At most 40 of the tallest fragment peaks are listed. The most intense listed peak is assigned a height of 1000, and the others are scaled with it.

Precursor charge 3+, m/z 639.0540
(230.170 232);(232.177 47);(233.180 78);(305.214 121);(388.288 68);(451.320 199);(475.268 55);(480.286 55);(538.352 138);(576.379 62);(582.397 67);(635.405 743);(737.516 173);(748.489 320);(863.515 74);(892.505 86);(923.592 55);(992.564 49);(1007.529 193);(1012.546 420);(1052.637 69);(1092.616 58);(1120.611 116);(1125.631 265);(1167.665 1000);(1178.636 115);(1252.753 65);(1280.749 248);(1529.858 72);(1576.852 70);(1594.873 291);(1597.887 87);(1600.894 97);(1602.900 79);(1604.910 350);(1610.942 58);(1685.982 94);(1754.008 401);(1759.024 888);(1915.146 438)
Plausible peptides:
  (+304.21)-K(+304.21)WEDLPSK(+304.21) (confidence 99%)
Chemical formula: C70[13C]21H146N14[15N]6O23 | Calculated monoisotopic mass: 1914.1396 Da | Error: +0.3 ppm | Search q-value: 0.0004 | From protein: Adenylosuccinate synthetase (ADSSL1, A0A9F5IBB7) | Residues whose order the peaks leave open: none
Ion assignments: 451.32 is y1, 538.35 is y2, 635.41 is y3, 748.49 is y4, 863.52 is y5, 992.56 is y6, 1178.64 is y7, 737.52 is b1, 923.59 is b2, 1052.64 is b3, 1167.67 is b4, 1280.75 is b5, 1252.75 is a5, 1915.15 is precursor, 305.21 is intact tag

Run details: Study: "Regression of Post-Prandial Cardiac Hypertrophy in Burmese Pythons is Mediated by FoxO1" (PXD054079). Sample: Python bivittatus. Conditions of this sample: material: heart ventricle tissue; mixed: pooled feeding timepoints (TMT multiplex). Peptides were produced with trypsin as the protease. MS instrument: Q Exactive HF-X. These are deconvoluted peaks, so an ion of higher charge, the precursor included, can appear at its 1+ m/z.